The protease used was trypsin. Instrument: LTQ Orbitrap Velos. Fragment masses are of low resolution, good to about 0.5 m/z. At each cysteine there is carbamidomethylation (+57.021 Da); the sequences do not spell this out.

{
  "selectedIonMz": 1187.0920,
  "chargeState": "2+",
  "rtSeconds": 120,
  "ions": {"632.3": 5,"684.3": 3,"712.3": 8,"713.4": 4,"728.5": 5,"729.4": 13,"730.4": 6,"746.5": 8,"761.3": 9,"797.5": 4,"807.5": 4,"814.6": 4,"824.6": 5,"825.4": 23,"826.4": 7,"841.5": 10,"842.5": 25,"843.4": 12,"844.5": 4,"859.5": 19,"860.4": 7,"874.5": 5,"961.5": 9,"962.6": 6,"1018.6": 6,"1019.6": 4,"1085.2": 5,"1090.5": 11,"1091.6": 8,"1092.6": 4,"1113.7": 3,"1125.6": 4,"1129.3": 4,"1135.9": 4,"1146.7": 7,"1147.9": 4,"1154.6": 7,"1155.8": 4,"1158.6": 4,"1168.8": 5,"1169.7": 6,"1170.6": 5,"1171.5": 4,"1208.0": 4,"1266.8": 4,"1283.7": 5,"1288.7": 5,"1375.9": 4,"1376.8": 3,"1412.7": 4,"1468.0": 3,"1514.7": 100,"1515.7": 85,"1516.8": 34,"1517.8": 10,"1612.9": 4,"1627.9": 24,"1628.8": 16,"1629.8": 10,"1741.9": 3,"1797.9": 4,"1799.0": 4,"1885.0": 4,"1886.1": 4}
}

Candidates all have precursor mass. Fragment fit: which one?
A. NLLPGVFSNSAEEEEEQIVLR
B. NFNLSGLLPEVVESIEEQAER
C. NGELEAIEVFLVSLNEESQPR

Answer: B
Matching the b and y ions to the spectrum gives 0 for A, 18 for B and 5 for C.

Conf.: very high, 99%
Identified fragments: 632.3 -> y5; 729.4 -> b7-NH3; 730.4 -> b7-NH3 iso1; 746.5 -> b7; 761.3 -> y6; 841.5 -> b8-H2O; 842.5 -> b8-NH3; 843.4 -> b8-NH3 iso1; 859.5 -> b8; 860.4 -> b8 iso1; 874.5 -> y7; 961.5 -> y8; 962.6 -> y8 iso1; 1090.5 -> y9; 1091.6 -> y9 iso1; 1266.8 -> b12-NH3; 1283.7 -> b12; 1288.7 -> y11; 1412.7 -> b13; 1514.7 -> y13; 1515.7 -> y13 iso1; 1612.9 -> b15; 1627.9 -> y14; 1628.8 -> y14 iso1; 1741.9 -> b16; 1797.9 -> y16; 1799.0 -> y16 iso1; 1885.0 -> y17; 1886.1 -> y17 iso1